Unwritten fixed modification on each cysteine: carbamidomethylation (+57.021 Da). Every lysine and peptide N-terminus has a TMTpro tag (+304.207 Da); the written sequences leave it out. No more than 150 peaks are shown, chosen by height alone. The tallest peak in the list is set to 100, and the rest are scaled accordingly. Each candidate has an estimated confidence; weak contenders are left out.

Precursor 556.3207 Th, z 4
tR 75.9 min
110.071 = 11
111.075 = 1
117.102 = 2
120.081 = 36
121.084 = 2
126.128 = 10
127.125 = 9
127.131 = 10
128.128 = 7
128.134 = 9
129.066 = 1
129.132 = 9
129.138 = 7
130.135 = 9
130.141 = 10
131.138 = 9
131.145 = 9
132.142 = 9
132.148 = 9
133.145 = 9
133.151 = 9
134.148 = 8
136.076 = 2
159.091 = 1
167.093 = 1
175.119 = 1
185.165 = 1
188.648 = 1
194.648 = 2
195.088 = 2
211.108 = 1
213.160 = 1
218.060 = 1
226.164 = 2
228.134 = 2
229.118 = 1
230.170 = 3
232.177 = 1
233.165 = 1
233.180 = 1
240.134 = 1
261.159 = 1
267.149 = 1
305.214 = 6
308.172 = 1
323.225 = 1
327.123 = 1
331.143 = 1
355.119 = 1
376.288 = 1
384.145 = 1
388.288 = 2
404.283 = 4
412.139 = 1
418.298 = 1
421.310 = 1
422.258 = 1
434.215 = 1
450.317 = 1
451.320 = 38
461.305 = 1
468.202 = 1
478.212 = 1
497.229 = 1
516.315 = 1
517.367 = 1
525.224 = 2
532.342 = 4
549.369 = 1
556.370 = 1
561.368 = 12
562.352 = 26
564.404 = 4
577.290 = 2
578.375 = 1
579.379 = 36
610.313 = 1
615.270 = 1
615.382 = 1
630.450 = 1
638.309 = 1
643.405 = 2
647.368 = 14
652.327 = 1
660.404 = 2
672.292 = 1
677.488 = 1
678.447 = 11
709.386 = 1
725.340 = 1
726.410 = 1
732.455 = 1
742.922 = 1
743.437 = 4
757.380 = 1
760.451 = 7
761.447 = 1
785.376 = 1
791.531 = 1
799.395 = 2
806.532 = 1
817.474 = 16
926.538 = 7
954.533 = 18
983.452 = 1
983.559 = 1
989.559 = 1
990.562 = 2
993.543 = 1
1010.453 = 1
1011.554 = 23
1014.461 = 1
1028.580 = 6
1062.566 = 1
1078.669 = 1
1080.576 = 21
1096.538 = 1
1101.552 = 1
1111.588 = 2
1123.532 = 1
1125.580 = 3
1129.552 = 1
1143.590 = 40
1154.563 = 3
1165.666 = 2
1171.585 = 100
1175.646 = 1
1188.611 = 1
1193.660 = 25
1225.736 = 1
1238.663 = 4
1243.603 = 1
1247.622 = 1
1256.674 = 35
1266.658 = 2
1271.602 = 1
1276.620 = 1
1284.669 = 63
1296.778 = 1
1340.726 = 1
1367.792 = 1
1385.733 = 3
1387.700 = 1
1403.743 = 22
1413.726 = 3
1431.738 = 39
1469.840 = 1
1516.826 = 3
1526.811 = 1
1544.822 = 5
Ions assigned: imm(H) 110.07, imm(H) isotope 111.08, imm(F) 120.08, imm(F) isotope 121.08, reporter ion 126.13, reporter ion 127.13, reporter ion 127.13, reporter ion 128.13, reporter ion 128.13, reporter ion 129.13, reporter ion 129.14, reporter ion 130.14, reporter ion 130.14, reporter ion 131.14, reporter ion 131.15, reporter ion 132.14, reporter ion 132.15, reporter ion 133.15, reporter ion 133.15, reporter ion 134.15, int(GH-CO) 167.09, int(LV-CO) 185.17, int(GH) 195.09, int(LV) 213.16, int(GC) 218.06, y1++ 226.16, int(VQ) 228.13, int(DL) 229.12, int(IF-CO) 233.17, int(IF) 261.16, whole tag 305.21, int(LGH) 308.17, int(GCI) 331.14, int(HGC) 355.12, a1 376.29, b1 404.28, int(GHGC) 412.14, y1 451.32, int(HGCI) 468.20, int(GCIF) 478.21, b2 532.34, y2-H2O 561.37, y2-NH3 562.35, b8-H2O++ 577.29, y2 579.38, b3 647.37, y3 678.45, a4 732.46, b4 760.45, b4 isotope 761.45, y4 791.53, b5 817.47, a6 926.54, b6 954.53, a7 983.56, b7-H2O 993.54, b7 1011.55, a8 1143.59, b8-NH3 1154.56, b8 1171.59, a9 1256.67, b9-H2O 1266.66, b9 1284.67, a10 1403.74, b10-H2O 1413.73, b10 1431.74, a11 1516.83, b11-H2O 1526.81, b11 1544.82
Proposed peptide: VQDLGHGCIFLVQK - 99%
Theoretical neutral mass: 2221.2538 Da; Explained intensity: 84%; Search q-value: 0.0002; Stretches of unproven order: none

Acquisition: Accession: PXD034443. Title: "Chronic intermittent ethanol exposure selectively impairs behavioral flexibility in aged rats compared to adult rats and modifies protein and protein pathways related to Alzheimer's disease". Derived from Rattus norvegicus. Sample details: material: hippocampus; time: young adult (8 weeks old at start); tmt mix: ethanol gavage and water gavage rats; fraction: 12. Peptides were produced with trypsin as the protease. Acquisition instrument: Q Exactive HF.